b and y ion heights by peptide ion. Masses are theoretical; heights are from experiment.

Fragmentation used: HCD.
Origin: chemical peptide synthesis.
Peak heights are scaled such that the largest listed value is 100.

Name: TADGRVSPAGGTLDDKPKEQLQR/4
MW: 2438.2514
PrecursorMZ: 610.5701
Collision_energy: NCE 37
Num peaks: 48
173.092 31 b2
175.119 16 y1
251.124 1 b5^2
288.119 3 b3
300.659 1 b6^2
303.178 6 y2
337.185 1 y5^2
381.216 1 y9^3
392.701 5 b8^2
401.233 4 y6^2
416.262 6 y3
428.220 5 b9^2
449.759 32 y7^2
456.730 1 b10^2
457.253 3 y11^3
485.241 3 b11^2
490.935 1 y12^3
501.242 6 b5
509.942 1 y13^3
513.806 28 y8^2
528.950 1 y14^3
544.320 14 y4
571.320 24 y9^2
584.979 3 y16^3
600.310 4 b6
628.833 21 y10^2
673.363 19 y5
685.375 18 y11^2
687.342 33 b7
713.034 2 b21^3
718.054 16 y20^3
735.899 5 y12^2
756.396 35 y21^3
764.410 7 y13^2
780.075 15 y22^3
792.921 32 y14^2
801.458 10 y6
828.439 16 y15^2
855.432 8 b9
876.966 7 y16^2
898.510 100 y7
912.453 5 b10
920.482 2 y17^2
969.475 6 b11
1026.605 9 y8
1070.522 2 b12
1141.632 6 y9
1256.659 8 y10

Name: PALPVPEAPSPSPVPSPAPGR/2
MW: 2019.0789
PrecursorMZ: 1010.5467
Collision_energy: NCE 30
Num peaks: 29
169.097 57 b2
175.119 3 y1
282.181 69 b3
329.193 12 y3
379.234 37 b4
478.302 35 b5
497.283 8 y5
531.291 4 y11^2
584.315 3 y6
623.333 15 y13^2
658.852 11 y14^2
681.368 31 y7
704.398 4 b7
771.899 61 y16^2
775.435 10 b8
821.433 3 y17^2
869.960 9 y18^2
877.489 9 y9
926.502 4 y19^2
964.521 3 y10
1061.574 16 y11
1148.606 5 y12
1245.659 69 y13
1316.696 18 y14
1339.726 3 b14
1445.738 5 y15
1542.791 100 y16
1641.859 5 y17
1738.912 19 y18

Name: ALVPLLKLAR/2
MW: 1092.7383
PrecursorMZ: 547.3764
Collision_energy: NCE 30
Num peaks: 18
175.119 1 y1
185.128 42 b2
246.156 1 y2
284.197 8 b3
300.713 1 y5^2
357.255 2 y6^2
359.240 2 y3
381.250 1 b4
405.782 100 y7^2
455.316 21 y8^2
487.335 5 y4
494.334 1 b5
511.858 1 y9^2
600.419 10 y5
713.503 6 y6
810.556 87 y7
848.597 1 b8
909.624 7 y8

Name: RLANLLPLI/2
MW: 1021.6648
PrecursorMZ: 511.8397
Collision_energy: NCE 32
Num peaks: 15
132.102 6 y1
228.140 1 b4^2
245.186 9 y2
270.192 1 b2
284.682 4 b5^2
341.224 5 b6^2
341.230 5 b3
342.239 34 y3
389.750 1 b7^2
455.272 12 b4
568.357 54 b5
681.441 100 b6
682.450 29 y6
778.493 1 b7
891.577 10 b8

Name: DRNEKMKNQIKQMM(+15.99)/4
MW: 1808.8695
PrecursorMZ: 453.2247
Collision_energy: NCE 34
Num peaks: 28
166.053 92 y1
272.135 21 b2
297.094 28 y2
322.162 8 b5^2
339.503 18 b8^3
382.189 16 b9^3
386.178 47 b3
387.682 25 b6^2
419.884 10 b10^3
425.152 7 y3
451.729 57 b7^2
462.582 28 b11^3
505.268 100 b12^3
508.751 30 b8^2
515.221 88 b4
518.768 9 y8^2
548.948 21 b13^3
553.247 81 y4
572.780 68 b9^2
584.288 12 y9^2
629.322 61 b10^2
643.316 42 b5
648.335 5 y10^2
666.331 17 y5
693.370 32 b11^2
757.399 13 b12^2
774.356 21 b6
902.451 8 b7

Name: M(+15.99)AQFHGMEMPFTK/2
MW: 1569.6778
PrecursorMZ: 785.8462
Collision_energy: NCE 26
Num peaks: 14
147.113 17 y1
248.160 46 y2
347.138 50 b3
492.282 100 y4
494.207 17 b4
623.322 42 y5
631.266 30 b5
712.328 15 y12^2
940.427 82 y8
948.370 32 b8
1077.486 53 y9
1079.411 81 b9
1224.554 33 y10
1323.532 11 b11